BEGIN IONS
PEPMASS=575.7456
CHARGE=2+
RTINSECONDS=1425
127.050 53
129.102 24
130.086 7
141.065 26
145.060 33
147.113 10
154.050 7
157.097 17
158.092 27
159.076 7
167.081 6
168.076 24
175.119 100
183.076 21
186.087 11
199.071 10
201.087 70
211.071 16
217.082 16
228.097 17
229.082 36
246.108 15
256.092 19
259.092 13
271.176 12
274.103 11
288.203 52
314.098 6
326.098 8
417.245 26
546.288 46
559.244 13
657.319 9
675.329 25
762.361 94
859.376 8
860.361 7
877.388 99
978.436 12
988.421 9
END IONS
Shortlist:
#1 (+57.02)-DTDSEEEIR - good, 90%
Mass error: -1.7 ppm; Bonds covered: 8 of 8
Assigned peaks:
ion	m/z
a1	145.06
y1-17	158.09
y1	175.12
int. TD-18	199.07
int. TD	217.08
a2	246.11
b2-18	256.09
int. EE	259.09
y2-17	271.18
b2	274.10
y2	288.20
y3	417.25
y4	546.29
y5-18	657.32
y5	675.33
y6	762.36
y7-18	859.38
y7-17	860.36
y7	877.39
y8	978.44

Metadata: Species of origin: Homo sapiens. Proteolysis was carried out with trypsin. Fragmentation by HCD; spectra measured on Q Exactive HF.